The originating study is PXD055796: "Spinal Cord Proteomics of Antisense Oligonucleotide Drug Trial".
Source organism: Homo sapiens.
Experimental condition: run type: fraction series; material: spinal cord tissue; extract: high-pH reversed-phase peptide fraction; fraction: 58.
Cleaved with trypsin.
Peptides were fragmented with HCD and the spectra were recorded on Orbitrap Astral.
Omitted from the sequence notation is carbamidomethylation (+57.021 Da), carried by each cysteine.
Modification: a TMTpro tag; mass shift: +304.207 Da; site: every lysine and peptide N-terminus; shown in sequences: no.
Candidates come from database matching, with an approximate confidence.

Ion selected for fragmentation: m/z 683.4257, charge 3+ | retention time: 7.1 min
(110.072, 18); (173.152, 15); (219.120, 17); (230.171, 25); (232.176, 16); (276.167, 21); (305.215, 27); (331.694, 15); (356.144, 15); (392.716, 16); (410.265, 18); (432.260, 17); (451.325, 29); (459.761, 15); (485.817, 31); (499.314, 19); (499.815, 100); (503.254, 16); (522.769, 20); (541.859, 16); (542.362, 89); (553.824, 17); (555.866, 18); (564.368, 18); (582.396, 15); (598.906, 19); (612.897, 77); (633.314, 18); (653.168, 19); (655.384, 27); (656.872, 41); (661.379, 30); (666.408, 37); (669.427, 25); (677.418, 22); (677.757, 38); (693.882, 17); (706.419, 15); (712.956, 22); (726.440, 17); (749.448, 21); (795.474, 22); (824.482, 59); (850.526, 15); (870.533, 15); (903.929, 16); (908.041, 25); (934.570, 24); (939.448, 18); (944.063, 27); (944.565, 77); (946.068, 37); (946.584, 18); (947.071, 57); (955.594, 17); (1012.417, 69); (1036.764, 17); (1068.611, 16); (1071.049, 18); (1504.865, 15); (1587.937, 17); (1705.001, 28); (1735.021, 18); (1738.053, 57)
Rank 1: KFNILGTNTK (prob. 90%)
PTMs: only the fixed ones | Share of listed intensity explained: 23% | Cleavages seen: 4 of 9 | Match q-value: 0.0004 | Source protein: Signal transducer and activator of transcription 3 (STAT3, P40763) | Location: 383-392 | Protein's organism: Homo sapiens | Order taken from the database: K1-N3, G6-T7, N8-T9
Ion assignments: 451.325: y1, 666.408: y3, 824.482: y5, 499.815: b3++, 612.897: b5++, 749.448: y4-H2O, 677.418: precursor-H2O+++, 677.757: precursor-NH3+++, 305.215: cleaved tag